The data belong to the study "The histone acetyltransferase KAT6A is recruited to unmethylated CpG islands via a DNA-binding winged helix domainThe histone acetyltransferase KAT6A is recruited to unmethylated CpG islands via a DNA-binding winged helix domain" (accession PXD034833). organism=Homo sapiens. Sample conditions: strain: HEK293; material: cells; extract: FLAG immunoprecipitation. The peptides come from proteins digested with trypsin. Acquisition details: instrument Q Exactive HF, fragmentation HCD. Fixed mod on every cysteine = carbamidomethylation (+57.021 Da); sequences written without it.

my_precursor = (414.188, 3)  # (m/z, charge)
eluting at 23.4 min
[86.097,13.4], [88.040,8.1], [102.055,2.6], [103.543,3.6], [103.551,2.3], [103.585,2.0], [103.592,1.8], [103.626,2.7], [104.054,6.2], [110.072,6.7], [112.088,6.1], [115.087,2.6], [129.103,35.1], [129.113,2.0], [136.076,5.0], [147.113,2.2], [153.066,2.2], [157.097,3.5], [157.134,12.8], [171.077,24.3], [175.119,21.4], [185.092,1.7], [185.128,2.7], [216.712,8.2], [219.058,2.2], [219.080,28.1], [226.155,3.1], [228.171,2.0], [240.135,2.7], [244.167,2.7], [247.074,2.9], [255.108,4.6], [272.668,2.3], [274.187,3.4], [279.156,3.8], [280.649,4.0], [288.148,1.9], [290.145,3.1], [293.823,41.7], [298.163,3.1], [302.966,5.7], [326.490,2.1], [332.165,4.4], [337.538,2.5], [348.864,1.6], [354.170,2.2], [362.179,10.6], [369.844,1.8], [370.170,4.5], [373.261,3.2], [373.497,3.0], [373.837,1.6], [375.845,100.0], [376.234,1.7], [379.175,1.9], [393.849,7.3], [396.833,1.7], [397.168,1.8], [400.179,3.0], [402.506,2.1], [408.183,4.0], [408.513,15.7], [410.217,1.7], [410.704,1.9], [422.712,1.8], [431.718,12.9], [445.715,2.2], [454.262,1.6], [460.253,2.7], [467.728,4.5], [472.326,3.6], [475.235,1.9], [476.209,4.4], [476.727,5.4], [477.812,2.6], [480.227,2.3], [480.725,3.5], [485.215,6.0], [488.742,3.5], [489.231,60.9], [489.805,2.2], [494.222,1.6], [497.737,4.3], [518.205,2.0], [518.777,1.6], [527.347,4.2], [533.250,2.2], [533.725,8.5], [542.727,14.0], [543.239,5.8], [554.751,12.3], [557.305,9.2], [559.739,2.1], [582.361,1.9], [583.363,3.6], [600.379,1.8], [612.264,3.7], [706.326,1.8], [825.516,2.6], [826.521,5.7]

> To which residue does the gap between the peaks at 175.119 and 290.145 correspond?
Spacing 115.026 -> aspartate (D), residue mass 115.027.

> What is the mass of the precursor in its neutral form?
In daltons, 1239.542, from (m/z − 1.00728) × 3.

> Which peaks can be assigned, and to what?
175.119	y1
290.145	y2
280.649	y5^2+
362.179	y6^2+
293.823	y7^3+
497.737	y8^2+
332.165	y8^3+
375.845	y9^3+
247.074	b2
518.205	b4
476.209	b8^2+
533.725	b9^2+
706.326	y6-NH3
431.718	y7-NH3^2+
488.742	y8-H2O^2+
489.231	y8-NH3^2+
554.751	y9-NH3^2+
88.040	a1
219.080	a2
408.183	p-H2O^3+
408.513	p-NH3^3+
104.054	Imm-M
112.088	Imm-R-NH3
129.113	Imm-R
136.076	Imm-Y

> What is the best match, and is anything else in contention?
#1 DMDRYGGRDR: good